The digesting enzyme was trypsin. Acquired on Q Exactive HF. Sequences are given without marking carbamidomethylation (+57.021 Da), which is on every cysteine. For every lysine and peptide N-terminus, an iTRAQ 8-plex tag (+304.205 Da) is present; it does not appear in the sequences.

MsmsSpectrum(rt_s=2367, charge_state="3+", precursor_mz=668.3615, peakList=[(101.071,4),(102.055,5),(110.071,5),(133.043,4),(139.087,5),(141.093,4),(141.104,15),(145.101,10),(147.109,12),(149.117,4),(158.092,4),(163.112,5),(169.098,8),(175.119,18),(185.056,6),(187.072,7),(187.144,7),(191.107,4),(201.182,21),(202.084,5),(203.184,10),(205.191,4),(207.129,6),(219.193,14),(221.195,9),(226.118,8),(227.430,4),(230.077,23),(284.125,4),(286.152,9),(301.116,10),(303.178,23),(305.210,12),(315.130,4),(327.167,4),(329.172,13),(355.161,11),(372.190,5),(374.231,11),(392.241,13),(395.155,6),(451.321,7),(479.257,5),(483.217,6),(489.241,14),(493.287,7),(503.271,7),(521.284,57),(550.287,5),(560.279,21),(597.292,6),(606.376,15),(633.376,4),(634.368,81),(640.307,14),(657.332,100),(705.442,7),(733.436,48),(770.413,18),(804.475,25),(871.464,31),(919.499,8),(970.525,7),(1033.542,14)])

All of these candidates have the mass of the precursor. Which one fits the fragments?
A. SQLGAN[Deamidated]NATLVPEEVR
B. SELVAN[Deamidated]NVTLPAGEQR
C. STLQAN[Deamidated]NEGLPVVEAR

Candidate B: SELVAN[Deamidated]NVTLPAGEQR.

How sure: fairly high
Could also be: SELVANN[Deamidated]VTLPAGEQR (very low)
Fragment matches (top candidate):
m/z 657.33: y6
m/z 634.37: b3
m/z 521.28: b2
m/z 733.44: b4
m/z 871.46: y8
m/z 804.48: b5
m/z 303.18: y2
m/z 230.08: int N[Deamidated]N
m/z 560.28: y5
m/z 770.41: y7
m/z 175.12: y1
m/z 606.38: a3
m/z 489.24: y4
m/z 640.31: y6-NH3
m/z 1033.54: b7
m/z 392.24: b1
m/z 329.17: y6++
m/z 305.21: intact tag
m/z 355.16: int PAGE
m/z 286.15: y2-NH3
m/z 169.10: int PA
m/z 919.50: b6
m/z 226.12: int PAG
m/z 705.44: a4
m/z 503.27: b2-H2O
m/z 970.53: y9
m/z 493.29: a2
m/z 187.07: int AN[Deamidated]
m/z 483.22: int PAGEQ
m/z 202.08: int N[Deamidated]N-CO
m/z 102.06: imm. E
m/z 158.09: y1-NH3
m/z 101.07: imm. Q
m/z 315.13: int GEQ